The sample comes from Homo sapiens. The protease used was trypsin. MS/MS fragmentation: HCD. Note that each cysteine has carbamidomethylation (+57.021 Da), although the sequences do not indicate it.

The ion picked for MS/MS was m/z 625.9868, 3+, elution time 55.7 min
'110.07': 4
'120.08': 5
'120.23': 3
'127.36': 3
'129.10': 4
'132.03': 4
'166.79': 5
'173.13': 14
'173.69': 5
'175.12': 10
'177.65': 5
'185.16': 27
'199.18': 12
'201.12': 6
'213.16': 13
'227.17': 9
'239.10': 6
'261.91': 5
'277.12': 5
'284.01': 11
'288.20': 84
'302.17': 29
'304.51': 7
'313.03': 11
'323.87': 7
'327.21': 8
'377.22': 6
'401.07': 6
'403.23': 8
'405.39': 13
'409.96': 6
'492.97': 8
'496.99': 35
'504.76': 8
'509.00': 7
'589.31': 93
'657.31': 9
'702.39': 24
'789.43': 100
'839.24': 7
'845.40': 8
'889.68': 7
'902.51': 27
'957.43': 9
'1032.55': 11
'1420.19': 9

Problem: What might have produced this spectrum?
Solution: VLNSSSQEEISIWDIR [secure]

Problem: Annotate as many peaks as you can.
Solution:
internal IS-CO: 173.13
y1: 175.12
a2: 185.16
internal IS: 201.12
b2: 213.16
y2: 288.20
b3: 327.21
y3: 403.23
y4: 589.31
y5: 702.39
y6: 789.43
b8: 845.40
y7: 902.51

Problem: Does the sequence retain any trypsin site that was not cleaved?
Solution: No missed cleavages.